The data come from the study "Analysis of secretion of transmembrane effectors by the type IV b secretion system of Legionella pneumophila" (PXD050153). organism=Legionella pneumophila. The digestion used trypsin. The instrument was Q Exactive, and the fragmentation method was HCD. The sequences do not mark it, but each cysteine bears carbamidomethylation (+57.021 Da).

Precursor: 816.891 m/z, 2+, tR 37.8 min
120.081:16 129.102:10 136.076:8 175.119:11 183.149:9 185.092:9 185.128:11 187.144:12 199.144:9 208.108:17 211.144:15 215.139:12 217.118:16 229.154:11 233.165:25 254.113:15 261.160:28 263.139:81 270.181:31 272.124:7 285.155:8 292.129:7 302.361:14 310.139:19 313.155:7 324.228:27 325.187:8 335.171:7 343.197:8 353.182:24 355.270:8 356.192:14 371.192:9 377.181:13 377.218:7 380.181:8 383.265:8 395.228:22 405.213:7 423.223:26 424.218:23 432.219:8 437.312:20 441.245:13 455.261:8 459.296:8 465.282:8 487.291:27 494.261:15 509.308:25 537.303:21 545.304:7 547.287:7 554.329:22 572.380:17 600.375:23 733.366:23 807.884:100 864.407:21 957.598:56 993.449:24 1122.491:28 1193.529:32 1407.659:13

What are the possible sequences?
QPTLAEEMGMLQER
Confidence in the match: 99%
Other contenders: none close

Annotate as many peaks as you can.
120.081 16 ?
129.102 10 ?
136.076 8 ?
175.119 11 y1
183.149 9 ?
185.092 9 ?
185.128 11 ?
187.144 12 ?
199.144 9 ?
208.108 17 b2-H2O
211.144 15 ?
215.139 12 ?
217.118 16 ?
229.154 11 ?
233.165 25 ?
254.113 15 ?
261.160 28 ?
263.139 81 ?
270.181 31 ?
272.124 7 ?
285.155 8 ?
292.129 7 ?
302.361 14 ?
310.139 19 b3-NH3
313.155 7 ?
324.228 27 ?
325.187 8 ?
335.171 7 ?
343.197 8 ?
353.182 24 internal LQE-H2O
355.270 8 ?
356.192 14 ?
371.192 9 internal LQE
377.181 13 ?
377.218 7 ?
380.181 8 ?
383.265 8 ?
395.228 22 ?
405.213 7 ?
423.223 26 b4-NH3
424.218 23 ?
432.219 8 y3
437.312 20 ?
441.245 13 ?
455.261 8 ?
459.296 8 ?
465.282 8 ?
487.291 27 ?
494.261 15 b5-NH3
509.308 25 ?
537.303 21 ?
545.304 7 y4
547.287 7 ?
554.329 22 ?
572.380 17 ?
600.375 23 ?
733.366 23 y6
807.884 100 parent-H2O²⁺
864.407 21 y7
957.598 56 ?
993.449 24 y8
1122.491 28 y9
1193.529 32 y10
1407.659 13 y12

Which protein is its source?
ATP synthase subunit beta (atpD, Q5ZRA1), residues 267 to 280.

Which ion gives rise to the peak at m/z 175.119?
The ion observed at m/z 175.119 is y1. It represents the last residue (R), charge 1+.

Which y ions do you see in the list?
y1, y3, y4, y6, y7, y8, y9, y10 and y12.